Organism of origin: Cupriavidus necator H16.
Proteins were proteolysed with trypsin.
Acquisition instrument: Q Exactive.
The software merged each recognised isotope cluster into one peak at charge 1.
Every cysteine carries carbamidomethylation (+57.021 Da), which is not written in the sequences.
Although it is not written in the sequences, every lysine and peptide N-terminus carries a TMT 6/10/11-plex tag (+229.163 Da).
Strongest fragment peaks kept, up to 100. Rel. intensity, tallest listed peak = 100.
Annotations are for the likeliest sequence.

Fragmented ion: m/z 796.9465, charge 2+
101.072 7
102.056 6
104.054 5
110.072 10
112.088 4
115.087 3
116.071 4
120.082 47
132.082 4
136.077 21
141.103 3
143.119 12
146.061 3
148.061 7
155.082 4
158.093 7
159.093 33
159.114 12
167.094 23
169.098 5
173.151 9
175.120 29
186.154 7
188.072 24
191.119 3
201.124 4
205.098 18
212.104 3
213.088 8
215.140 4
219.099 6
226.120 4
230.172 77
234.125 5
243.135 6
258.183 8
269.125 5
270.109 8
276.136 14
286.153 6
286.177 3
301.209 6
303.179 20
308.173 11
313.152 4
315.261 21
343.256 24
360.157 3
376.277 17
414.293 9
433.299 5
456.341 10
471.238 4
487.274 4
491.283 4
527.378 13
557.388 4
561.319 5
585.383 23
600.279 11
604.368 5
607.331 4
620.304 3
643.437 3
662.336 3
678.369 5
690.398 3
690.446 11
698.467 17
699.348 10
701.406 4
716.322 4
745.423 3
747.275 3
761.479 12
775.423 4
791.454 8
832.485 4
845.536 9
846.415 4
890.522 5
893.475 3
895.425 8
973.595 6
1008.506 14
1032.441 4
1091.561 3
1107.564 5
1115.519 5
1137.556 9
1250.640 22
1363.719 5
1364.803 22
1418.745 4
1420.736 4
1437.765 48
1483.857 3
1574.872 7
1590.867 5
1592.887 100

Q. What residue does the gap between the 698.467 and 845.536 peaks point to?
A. The step is 147.069; phenylalanine (F) has residue mass 147.068 and matches it.

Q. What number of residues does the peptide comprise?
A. Number of residues: 11.

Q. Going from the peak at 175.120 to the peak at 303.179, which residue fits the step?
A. The two peaks differ by 128.059; this matches glutamine (Q), residue mass 128.059.

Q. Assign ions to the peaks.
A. y(1) +R 175.12 | y(2) +Q 303.18 | y(5) +TSE 620.30 | y(7) +FQ 895.43 | y(8) +I 1008.51 | y(9) +E 1137.56 | y(10) +L 1250.64 | b(1) +I 343.26 | b(2) +L 456.34 | b(3) +E 585.38 | b(4) +I 698.47 | b(5) +F 845.54 | b(6) +Q 973.60 | y(1)-NH3 158.09 | y(2)-NH3 286.15 | a(1) 315.26 | a(3) 557.39 | precursor 1592.89 | imm. Q 101.07 | imm. E 102.06 | imm. R-NH3 112.09 | imm. F 120.08 | whole tag 230.17

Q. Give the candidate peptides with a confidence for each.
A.
#1 ILEIFQTSEQR: 99%

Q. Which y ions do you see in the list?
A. y1, y2, y5, y7, y8, y9 and y10.